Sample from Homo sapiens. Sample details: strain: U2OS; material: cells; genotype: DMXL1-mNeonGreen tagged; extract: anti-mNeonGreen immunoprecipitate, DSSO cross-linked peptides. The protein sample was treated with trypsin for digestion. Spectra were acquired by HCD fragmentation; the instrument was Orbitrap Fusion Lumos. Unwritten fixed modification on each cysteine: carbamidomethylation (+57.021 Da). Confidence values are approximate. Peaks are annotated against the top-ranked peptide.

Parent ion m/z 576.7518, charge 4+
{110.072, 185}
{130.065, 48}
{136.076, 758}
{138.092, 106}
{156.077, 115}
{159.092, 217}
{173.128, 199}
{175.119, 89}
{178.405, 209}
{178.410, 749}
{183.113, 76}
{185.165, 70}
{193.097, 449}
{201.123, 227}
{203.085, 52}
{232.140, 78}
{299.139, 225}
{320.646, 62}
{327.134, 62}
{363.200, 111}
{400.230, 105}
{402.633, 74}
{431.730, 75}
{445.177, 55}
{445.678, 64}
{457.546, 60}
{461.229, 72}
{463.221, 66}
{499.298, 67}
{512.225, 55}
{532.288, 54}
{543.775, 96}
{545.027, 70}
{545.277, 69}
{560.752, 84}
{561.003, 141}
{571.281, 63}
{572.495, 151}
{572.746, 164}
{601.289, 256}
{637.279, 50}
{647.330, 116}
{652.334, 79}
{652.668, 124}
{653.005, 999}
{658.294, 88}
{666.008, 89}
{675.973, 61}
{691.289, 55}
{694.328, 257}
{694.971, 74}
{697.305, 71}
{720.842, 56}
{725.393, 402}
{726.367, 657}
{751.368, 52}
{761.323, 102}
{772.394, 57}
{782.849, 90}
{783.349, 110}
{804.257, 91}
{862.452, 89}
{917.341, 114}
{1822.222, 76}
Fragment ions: 175.119 y1, 400.230 y3, 499.298 y4, 725.393 y6, 363.200 y6++, 862.452 y7, 431.730 y7++, 543.775 y9++, 601.289 y10++, 694.328 y11++, 463.221 y11+++, 675.973 y16+++, 804.257 b6, 402.633 b6++, 917.341 b7, 560.752 parent-CH4SO++++, 572.495 parent-NH3++++, 110.072 imm H, 159.092 imm W, 561.003 parent-CH4SO++++ isotope, 572.746 parent-NH3++++ isotope
Candidate: MM(ox)NHCNLWDSHHPEVPQR
Posterior probability: 55%
Other candidates: M(ox)MNHCNLWDSHHPEVPQR, 35%; MMNH(ox)CNLWDSHHPEVPQR, 5%
Too few site-determining ions to place the modification firmly.
Source protein: Protein deacetylase HDAC6 (HDAC6, Q9UBN7)
Position in protein: 489-506
Organism: Homo sapiens